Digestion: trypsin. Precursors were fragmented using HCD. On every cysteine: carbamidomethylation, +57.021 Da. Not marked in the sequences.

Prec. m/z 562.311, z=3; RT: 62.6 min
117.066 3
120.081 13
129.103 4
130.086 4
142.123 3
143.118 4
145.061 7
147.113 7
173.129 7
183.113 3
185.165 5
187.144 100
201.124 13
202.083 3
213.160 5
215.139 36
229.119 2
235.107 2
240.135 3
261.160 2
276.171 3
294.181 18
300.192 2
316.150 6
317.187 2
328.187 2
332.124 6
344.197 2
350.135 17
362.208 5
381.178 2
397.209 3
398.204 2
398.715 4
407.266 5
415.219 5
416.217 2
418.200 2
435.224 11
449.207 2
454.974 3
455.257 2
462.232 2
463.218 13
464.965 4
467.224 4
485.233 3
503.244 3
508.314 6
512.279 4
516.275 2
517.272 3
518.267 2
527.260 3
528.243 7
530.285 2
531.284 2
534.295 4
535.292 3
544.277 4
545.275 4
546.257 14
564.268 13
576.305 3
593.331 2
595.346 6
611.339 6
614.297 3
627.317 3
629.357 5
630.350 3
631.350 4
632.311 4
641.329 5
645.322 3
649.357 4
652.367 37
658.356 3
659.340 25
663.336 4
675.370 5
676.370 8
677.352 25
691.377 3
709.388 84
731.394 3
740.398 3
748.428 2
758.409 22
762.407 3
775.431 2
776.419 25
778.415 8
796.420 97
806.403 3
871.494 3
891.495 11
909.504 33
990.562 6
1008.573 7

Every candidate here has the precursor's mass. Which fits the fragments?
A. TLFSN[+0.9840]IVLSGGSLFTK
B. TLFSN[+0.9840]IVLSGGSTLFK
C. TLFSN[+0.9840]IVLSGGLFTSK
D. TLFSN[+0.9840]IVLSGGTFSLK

TLFSN[+0.9840]IVLSGGSTLFK (B). For the b and y ions, the match counts are 15 for A, 17 for B, 14 for C and 14 for D.

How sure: 99%
Explained peaks: SG-CO internal = 117.066, imm. F = 120.081, y1-H2O = 129.103, y1-NH3 = 130.086, SG internal = 145.061, y1 = 147.113, LS-CO internal = 173.129, LS-H2O internal = 183.113, IV-CO internal = 185.165, a2 = 187.144, LS internal = 201.124, SGG internal = 202.083, IV internal = 213.160, b2 = 215.139, N[+0.9840]I internal = 229.119, FS internal = 235.107, LF internal = 261.160, y2-H2O = 276.171, y2 = 294.181, VLS internal = 300.192, SN[+0.9840]I internal = 316.150, N[+0.9840]IV internal = 328.187, FSN[+0.9840]-H2O internal = 332.124, b3-H2O = 344.197, FSN[+0.9840] internal = 350.135, b3 = 362.208, y8 2+ = 398.715, y3 = 407.266, SN[+0.9840]IV internal = 415.219, y9 2+ = 455.257, LFSN[+0.9840] internal = 463.218, y4 = 508.314, b5-H2O = 546.257, b5 = 564.268, y5 = 595.346, a6 = 649.357, y6 = 652.367, b6-H2O = 659.340, b6 = 677.352, y7-H2O = 691.377, y7 = 709.388, a7 = 748.428, b7-H2O = 758.409, b7 = 776.419, y8-H2O = 778.415, y8 = 796.420, b8-H2O = 871.494, y9-H2O = 891.495, y9 = 909.504, y10-H2O = 990.562, y10 = 1008.573